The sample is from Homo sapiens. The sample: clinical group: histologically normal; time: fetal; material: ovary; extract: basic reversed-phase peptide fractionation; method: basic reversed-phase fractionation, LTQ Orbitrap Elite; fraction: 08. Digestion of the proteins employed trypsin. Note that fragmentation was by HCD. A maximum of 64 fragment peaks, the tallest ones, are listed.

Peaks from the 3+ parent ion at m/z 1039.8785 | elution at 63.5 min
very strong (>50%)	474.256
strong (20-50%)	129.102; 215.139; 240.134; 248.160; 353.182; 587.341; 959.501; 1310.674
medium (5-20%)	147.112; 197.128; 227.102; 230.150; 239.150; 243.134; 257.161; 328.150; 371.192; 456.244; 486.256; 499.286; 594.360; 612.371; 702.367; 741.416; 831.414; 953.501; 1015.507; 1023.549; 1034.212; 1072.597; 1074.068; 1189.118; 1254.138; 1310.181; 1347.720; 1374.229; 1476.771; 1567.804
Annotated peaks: 147.112 is y1, 248.160 is y2, 474.256 is y4, 587.341 is y5, 702.367 is y6, 831.414 is y7, 959.501 is y8, 1072.597 is y9, 1347.720 is y11, 1476.771 is y12, 953.501 is y16++, 1074.068 is y18++, 1189.118 is y20++, 1310.181 is y22++, 1374.229 is y23++, 243.134 is b2, 371.192 is b3, 499.286 is b4, 612.371 is b5, 741.416 is b6, 486.256 is b8++, 129.102 is y1-H2O, 230.150 is y2-H2O, 456.244 is y4-H2O, 353.182 is b3-H2O, 594.360 is b5-H2O, 215.139 is a2, 1034.212 is precursor-NH3+++, 227.102 is int PE, 257.161 is int QK, 328.150 is int PET, 1310.674 is y22++ M+1
ID: EIQKLETELQEATKEFQIKEDIPETK [99%]
Elemental formula: C137H225N33O49 | Calculated mass: 3116.6129 Da | Explained intensity: 84% | Source protein: N-myc-interactor (NMI, Q13287) | Protein positions: 43-68 | Stretches of unproven order: E1-I2, T7-E8, L9-Q10, E11-K14, F16-Q17, P23-E24